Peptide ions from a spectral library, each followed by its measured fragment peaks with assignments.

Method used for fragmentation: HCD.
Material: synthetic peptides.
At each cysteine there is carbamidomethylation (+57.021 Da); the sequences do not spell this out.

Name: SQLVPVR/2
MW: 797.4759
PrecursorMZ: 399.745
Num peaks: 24
164.0341 1
175.1189 4 y_1
181.0606 11
186.1233 1
188.1029 3 a_2
198.0872 2 b_2-18
199.0712 6 b_2-17
216.0977 60 b_2
284.1586 1
312.1551 5 b_3-17
329.1816 20 b_3
347.2237 6
354.2131 4 y_3-17
367.7130 4
371.2396 46 y_3
373.2205 1
382.2264 1
383.2289 2
391.2318 4 p-17^2
411.2227 1 b_4-17
428.2494 2 b_4
470.3080 36 y_4
583.3920 100 y_5
694.4241 9 y_6-17
Conf.: strong

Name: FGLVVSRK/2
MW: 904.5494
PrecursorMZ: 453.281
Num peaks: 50
120.0808 24 F immonium
128.1069 1
129.1022 7 y_1-18
147.1129 4 y_1
171.1127 1 int. GL
175.1189 2
177.1021 5 a_2
185.1648 5 int. LV-28
205.0970 27 b_2
213.1599 4 int. LV
262.1516 1
268.1649 1
270.1808 4 int. GLV
273.1593 6
290.1861 3 a_3
294.6949 8 y_5^2
303.2146 1 y_2
304.1644 1
318.1808 56 b_3
343.2083 1 int. VSR
351.2367 41 y_6^2
361.2190 4
369.2487 2 int. GLVV
372.2298 2
375.7115 1
379.7474 40 y_7^2
389.2544 18 a_4
390.2449 25 y_3
403.2324 2
417.2495 18 b_4
424.7208 2
425.7373 2
443.7582 2
444.2793 5 p-18^2
444.7715 3 p-17^2
460.2872 4
471.3003 4 y_4-18
488.3223 2 a_5
489.3139 100 y_4
516.3192 3 b_5
570.3723 1 y_5-18
571.3566 1 y_5-17
588.3823 83 y_5
632.3747 2
665.3229 1
701.4662 19 y_6
750.4139 2
758.4876 26 y_7
760.4522 2
777.4620 4
Conf.: very strong

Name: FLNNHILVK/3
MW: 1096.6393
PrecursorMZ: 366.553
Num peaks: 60
110.0712 2 H immonium
120.0807 89 F immonium
129.1022 9 y_1-18
130.0863 7 y_1-17
147.1128 17 y_1
184.0715 1
212.0663 2
228.1335 3 int. LN
229.0926 3 int. NN
233.1645 48 a_2
234.9875 2
246.1811 8 y_2
261.1595 9 b_2
299.6581 3
305.2071 3 y_5^2
313.6560 2 b_5^2
345.2052 1
348.1414 1
349.1266 1
353.7151 1 y_6-17^2
356.1988 2
359.2647 9 y_3
360.5513 2 p-18^3
360.8781 5 p-17^3
362.2289 9 y_6^2
370.1967 2 b_6^2
393.2181 1
401.7314 4
402.2251 9
410.2440 2
410.7372 26 y_7-17^2
412.7418 2
419.2501 100 y_7^2
424.2322 1
424.7340 4
426.7415 1 b_7^2
451.2413 2
458.2732 1
458.7679 1
466.7858 1
467.2791 10 y_8-17^2
472.3492 8 y_4
475.7923 94 y_8^2
479.2355 5 int. LNNH
575.2921 2
592.3196 8
598.3068 1 a_5
609.4071 7 y_5
626.3032 3 b_5
674.3566 1
691.3881 6
705.4020 4
706.4141 2
723.4510 5 y_6
739.3821 2 b_6
787.4407 1
804.4752 4
837.4916 2 y_7
848.4653 3
852.4729 3 b_7
Conf.: very strong

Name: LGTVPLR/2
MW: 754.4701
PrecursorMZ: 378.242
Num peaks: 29
143.1180 5 a_2
155.1180 3
171.1129 17 b_2
173.1286 5 int. TV-28
175.1189 3 y_1
183.1129 9 int. TV-18
193.1316 6
201.1234 5 int. TV
226.1549 2
227.1385 1
240.1343 2
242.6657 1 y_4^2
254.1499 8 b_3-18
272.1604 11 b_3
284.1843 11 y_5-18^2
293.1898 2 y_5^2
299.2081 1
312.6950 19 y_6-18^2
325.2234 18
343.2341 5 a_4
353.2185 14 b_4-18
368.2289 1 y_3-17
369.2369 76 p-18^2
371.2288 2 b_4
385.2556 100 y_3
484.3243 15 y_4
585.3723 29 y_5
624.3831 11 y_6-18
642.3936 47 y_6
Conf.: very strong